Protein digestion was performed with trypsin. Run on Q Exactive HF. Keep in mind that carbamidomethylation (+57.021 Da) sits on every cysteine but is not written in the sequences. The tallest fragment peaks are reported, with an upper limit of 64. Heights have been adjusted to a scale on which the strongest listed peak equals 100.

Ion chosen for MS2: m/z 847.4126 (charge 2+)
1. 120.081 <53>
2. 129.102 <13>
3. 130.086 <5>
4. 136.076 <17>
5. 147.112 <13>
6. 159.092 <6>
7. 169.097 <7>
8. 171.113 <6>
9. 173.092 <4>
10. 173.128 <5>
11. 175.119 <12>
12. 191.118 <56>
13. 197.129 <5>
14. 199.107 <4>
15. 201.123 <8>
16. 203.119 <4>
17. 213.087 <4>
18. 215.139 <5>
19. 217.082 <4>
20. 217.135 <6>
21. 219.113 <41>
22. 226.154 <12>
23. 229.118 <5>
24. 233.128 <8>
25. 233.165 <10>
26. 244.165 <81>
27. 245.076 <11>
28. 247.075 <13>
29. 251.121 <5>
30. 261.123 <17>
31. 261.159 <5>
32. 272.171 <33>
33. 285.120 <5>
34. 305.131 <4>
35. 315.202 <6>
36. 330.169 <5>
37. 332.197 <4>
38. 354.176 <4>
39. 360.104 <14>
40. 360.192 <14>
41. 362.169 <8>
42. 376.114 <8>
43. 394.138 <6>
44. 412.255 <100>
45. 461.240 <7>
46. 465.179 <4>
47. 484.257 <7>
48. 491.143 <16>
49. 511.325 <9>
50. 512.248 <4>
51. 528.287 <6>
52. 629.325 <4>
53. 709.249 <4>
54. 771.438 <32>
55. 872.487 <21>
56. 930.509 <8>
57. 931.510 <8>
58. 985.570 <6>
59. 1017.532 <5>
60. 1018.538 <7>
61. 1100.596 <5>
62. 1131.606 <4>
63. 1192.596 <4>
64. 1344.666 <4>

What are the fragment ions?
147.112 y1, 244.165 y2, 315.202 y3, 412.255 y4, 511.325 y5, 771.438 y7, 872.487 y8, 985.570 y9, 1100.596 y10, 1344.666 y12, 219.113 b2, 465.179 b4, 709.249 b6, 129.102 y1-H2O, 130.086 y1-NH3, 226.154 y2-H2O, 191.118 a2, 169.097 int(PA), 171.113 int(TP-CO), 197.129 int(VP), 199.107 int(TP), 201.123 int(DI-CO), 215.139 int(IT), 217.082 int(DE-CO), 229.118 int(DI), 233.128 int(PY-CO), 245.076 int(DE), 247.075 int(MD), 261.123 int(PY), 360.104 int(DED), 360.192 int(PYV), 362.169 int(TPY), 376.114 int(MDE), 461.240 int(TPYV), 491.143 int(MDED), 120.081 Imm-F, 136.076 Imm-Y

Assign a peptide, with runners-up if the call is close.
1. AFMDEDITPYVPAPK - very strong, 99%

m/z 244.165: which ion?
m/z 244.165 is y2: the last 2 residues (PK), charge 1+.

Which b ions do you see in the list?
b2, b4 and b6.